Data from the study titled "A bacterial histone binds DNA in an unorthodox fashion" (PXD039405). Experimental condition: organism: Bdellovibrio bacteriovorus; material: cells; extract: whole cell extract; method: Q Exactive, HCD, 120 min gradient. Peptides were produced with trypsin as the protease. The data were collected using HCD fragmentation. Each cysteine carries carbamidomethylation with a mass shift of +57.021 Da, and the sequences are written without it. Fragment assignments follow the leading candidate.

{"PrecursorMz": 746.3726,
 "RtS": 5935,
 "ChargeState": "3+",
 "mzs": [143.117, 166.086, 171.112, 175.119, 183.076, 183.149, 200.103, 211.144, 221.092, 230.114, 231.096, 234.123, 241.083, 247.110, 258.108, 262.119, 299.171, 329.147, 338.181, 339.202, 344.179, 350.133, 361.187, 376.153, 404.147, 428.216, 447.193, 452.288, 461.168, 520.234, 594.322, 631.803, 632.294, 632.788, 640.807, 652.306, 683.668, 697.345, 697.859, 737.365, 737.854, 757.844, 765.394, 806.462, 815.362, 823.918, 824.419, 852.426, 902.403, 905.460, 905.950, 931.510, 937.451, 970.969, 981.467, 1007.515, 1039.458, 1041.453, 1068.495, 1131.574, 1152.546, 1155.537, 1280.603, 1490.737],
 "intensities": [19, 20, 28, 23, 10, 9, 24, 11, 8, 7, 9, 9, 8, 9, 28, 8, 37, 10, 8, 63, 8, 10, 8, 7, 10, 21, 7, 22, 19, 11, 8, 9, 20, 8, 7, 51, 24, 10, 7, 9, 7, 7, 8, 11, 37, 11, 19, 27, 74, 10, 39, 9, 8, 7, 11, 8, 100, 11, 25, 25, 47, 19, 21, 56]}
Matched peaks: 175.119 (y1+ +R), 815.362 (y7+), 902.403 (y8+ +S), 1039.458 (y9+ +H), 520.234 (y9++), 1152.546 (y10+ +L), 1280.603 (y11+ +Q), 640.807 (y11++), 697.345 (y12++ +L), 1490.737 (y13+ +P), 823.918 (y15++ +GV), 905.460 (y16++ +Y), 171.112 (b2+ +VA), 299.171 (b3+ +Q), 428.216 (b4+ +E), 631.803 (y11-H2O++), 632.294 (y11-NH3++), 737.365 (y13-NH3++), 143.117 (a2+), 183.149 (int PL-CO), 200.103 (int AQ), 211.144 (int PL), 221.092 (int YG), 230.114 (int QE-CO), 258.108 (int QE), 329.147 (int AQE), 338.181 (int LHS), 339.202 (int PLQ), 350.133 (int EYG), 452.288 (int PLQL), 824.419 (y15++ isotope)
Plausible peptides:
- VAQEYGVPLQLHSGSGFYER - 0.99
Order not fixed by the main ion series: V1-A2, G6-V7, G14-E19